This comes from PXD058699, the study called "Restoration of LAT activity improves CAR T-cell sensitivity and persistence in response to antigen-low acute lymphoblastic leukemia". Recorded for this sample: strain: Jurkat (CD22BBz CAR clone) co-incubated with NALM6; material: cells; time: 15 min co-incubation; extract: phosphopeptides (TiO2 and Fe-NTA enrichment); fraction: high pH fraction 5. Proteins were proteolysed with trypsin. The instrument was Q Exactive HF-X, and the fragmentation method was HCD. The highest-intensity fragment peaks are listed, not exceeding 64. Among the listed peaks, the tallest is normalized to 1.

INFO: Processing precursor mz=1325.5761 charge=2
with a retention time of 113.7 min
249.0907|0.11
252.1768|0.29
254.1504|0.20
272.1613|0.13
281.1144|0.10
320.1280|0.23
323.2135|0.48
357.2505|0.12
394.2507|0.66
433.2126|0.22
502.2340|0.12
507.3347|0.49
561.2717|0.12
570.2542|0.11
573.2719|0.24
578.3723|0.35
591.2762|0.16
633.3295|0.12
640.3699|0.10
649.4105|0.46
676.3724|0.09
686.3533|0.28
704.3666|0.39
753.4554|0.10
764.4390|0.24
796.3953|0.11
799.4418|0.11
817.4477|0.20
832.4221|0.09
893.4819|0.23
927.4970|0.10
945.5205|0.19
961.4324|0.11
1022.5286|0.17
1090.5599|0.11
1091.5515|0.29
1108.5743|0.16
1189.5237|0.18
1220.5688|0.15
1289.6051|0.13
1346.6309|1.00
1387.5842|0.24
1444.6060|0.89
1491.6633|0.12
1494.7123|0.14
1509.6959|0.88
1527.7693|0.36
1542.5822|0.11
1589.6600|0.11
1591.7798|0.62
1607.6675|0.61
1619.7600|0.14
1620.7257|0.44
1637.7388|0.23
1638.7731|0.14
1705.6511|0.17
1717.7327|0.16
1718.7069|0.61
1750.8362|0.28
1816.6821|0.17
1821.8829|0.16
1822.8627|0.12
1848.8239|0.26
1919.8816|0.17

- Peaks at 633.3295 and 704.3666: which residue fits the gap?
  That is a gap of 71.0371, so it matches alanine (A) (residue mass 71.0371).

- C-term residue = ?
  Arginine (R).

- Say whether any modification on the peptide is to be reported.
  Yes, specifically oxidation on M6, phosphorylation on S12, phosphorylation on S14 and a heavy SILAC label on R24.

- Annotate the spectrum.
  {"252.1768": "y2", "323.2135": "y3", "394.2507": "y4", "507.3347": "y5", "578.3723": "y6", "649.4105": "y7", "764.4390": "y8", "893.4819": "y9", "1022.5286": "y10", "1189.5237": "y11", "1542.5822": "y14", "1705.6511": "y15", "272.1613": "b3", "633.3295": "b6", "704.3666": "b7", "817.4477": "b8", "1108.5743": "b10", "1387.5842": "y13-98", "1607.6675": "y15-98", "1816.6821": "y16-17", "1848.8239": "y17-98", "254.1504": "b3-18", "640.3699": "b7-64", "686.3533": "b7-18", "753.4554": "b8-64", "799.4418": "b8-18", "927.4970": "b9-18", "1090.5599": "b10-18", "1091.5515": "b10-17", "1444.6060": "b13-17", "676.3724": "a7", "249.0907": "int TM(+15.99)", "320.1280": "int TM(+15.99)A", "433.2126": "int AITM(+15.99)"}

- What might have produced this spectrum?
    LSAITM(+15.99)ALQYGS(+79.97)ES(+79.97)EEDAALAAAR(+6.02): high

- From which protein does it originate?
  Protein polybromo-1 (PBRM1, Q86U86), residues 342 to 365.

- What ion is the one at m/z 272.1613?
  m/z 272.1613, ion b3, the first 3 residues (LSA), charge 1+.

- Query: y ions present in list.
  y2, y3, y4, y5, y6, y7, y8, y9, y10, y11, y14 and y15.

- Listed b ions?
  b3, b6, b7, b8 and b10.